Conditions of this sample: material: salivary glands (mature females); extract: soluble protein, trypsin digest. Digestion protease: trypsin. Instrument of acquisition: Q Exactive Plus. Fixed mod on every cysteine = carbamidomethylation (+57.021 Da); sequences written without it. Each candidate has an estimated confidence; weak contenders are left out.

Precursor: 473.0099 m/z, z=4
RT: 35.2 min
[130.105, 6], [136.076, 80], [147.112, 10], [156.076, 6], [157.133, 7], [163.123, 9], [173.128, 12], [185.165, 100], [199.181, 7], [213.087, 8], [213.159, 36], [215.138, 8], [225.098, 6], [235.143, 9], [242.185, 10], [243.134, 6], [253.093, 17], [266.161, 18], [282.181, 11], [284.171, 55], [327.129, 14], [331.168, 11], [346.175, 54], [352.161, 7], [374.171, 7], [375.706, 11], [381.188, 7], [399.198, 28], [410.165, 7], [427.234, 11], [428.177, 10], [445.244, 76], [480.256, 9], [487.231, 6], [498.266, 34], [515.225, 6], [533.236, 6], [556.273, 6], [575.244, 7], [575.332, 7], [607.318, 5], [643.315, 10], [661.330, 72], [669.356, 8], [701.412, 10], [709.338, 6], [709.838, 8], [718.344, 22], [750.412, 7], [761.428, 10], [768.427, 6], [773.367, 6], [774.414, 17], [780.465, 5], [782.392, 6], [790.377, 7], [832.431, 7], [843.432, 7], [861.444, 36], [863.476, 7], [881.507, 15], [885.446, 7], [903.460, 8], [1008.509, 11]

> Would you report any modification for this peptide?
No, none to report.

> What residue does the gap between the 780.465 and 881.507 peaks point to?
The match is threonine (T): gap 101.042, residue mass 101.048.

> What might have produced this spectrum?
LVIKPDNTFSIYVDHK - 0.99

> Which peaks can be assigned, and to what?
y1 = 147.112; y2 = 284.171; y3 = 399.198; y4 = 498.266; y5 = 661.330; y5 2+ = 331.168; y6 = 774.414; y7 = 861.444; y8 = 1008.509; y12 2+ = 718.344; y13 2+ = 782.392; b2 = 213.159; b7 = 780.465; b8 = 881.507; y2-H2O = 266.161; y3-H2O = 381.188; y4-H2O = 480.256; y5-H2O = 643.315; y7-H2O = 843.432; y12-H2O 2+ = 709.338; y12-NH3 2+ = 709.838; a2 = 185.165; int PD = 213.087; int DH-CO = 225.098; int IK = 242.185; int DH = 253.093; int PDN = 327.129; int VDH = 352.161; int PDNT = 428.177; int YVDH = 515.225; int PDNTF = 575.244; imm(Y) = 136.076

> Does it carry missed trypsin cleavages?
Zero missed sites.

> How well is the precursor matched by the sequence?
Calculated m/z: 473.0096; error: +0.6 ppm.

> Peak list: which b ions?
b2, b7 and b8.